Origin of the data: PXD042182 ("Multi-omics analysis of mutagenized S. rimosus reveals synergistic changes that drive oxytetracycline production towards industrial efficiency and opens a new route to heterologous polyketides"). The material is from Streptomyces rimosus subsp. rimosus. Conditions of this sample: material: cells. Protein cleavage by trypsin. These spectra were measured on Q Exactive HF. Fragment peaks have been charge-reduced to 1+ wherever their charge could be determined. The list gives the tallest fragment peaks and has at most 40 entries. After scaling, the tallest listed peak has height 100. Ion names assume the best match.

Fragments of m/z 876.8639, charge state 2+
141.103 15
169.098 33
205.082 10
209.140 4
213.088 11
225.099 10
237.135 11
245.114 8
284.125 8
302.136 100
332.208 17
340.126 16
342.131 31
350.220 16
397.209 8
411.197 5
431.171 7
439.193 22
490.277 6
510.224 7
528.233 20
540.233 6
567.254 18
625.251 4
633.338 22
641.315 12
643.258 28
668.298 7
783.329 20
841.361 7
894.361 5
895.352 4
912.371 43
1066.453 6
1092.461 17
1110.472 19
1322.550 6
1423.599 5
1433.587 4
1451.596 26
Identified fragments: 205.08 = y2 +AD, 302.14 = y3 +P, 643.26 = y6 +PDE, 841.36 = y8 +PT, 225.10 = b2 +SH, 340.13 = b3 +D, 439.19 = b4 +V, 567.25 = b5 +Q, 668.30 = b6 +T, 783.33 = b7 +D, 912.37 = b8 +E, 1110.47 = b10 +PT, 1322.55 = b12 +PD, 1451.60 = b13 +E, 284.13 = y3-18, 625.25 = y6-18, 894.36 = b8-18, 895.35 = b8-17, 1092.46 = b10-18, 1433.59 = b13-18, 411.20 = a4, 1423.60 = a13, 141.10 = int(PA-28), 169.10 = int(PA), 213.09 = int(PD), 342.13 = int(DEP), 510.22 = int(PDEPA), 540.23 = int(PTPDE)
Possible peptides:
1. SHDVQTDEPTPDEPAD [secure, 99%]
Modifications: none; Error: +0.6 ppm; Organism: Streptomyces rimosus; Residues whose order the peaks leave open: S1-H2, P9-T10, P11-D12, A15-D16